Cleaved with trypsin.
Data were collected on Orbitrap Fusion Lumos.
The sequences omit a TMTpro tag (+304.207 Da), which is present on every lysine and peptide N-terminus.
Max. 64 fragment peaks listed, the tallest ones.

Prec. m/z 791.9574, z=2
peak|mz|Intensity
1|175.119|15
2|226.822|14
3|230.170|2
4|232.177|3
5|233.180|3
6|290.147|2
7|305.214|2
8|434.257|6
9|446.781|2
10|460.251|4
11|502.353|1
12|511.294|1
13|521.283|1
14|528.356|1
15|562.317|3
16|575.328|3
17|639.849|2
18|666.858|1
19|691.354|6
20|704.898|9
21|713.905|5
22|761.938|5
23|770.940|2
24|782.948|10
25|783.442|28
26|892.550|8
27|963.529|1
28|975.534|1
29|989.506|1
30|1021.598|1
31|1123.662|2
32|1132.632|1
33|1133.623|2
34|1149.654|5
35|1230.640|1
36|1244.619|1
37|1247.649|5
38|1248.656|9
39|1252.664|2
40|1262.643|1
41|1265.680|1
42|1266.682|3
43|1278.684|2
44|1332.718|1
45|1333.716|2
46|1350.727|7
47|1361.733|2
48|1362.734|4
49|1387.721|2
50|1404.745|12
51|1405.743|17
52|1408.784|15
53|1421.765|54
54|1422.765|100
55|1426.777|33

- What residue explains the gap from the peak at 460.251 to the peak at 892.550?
  The difference is 432.299, which corresponds to lysine (K) with a TMTpro tag, residue mass 432.302.

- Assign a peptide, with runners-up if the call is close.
  EQEKGLDR
Estimated probability: 0.99

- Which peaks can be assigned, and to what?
  175.119 is y1 | 290.147 is y2 | 305.214 is whole tag | 434.257 is b1 | 446.781 is y5²⁺ | 460.251 is y4 | 511.294 is y6²⁺ | 562.317 is b2 | 575.328 is y7²⁺ | 691.354 is b3 | 704.898 is b7²⁺ | 782.948 is prec-H2O²⁺ | 783.442 is prec-NH3²⁺ | 892.550 is y5 | 1021.598 is y6 | 1123.662 is b4 | 1132.632 is y7-NH3 | 1149.654 is y7 | 1408.784 is b7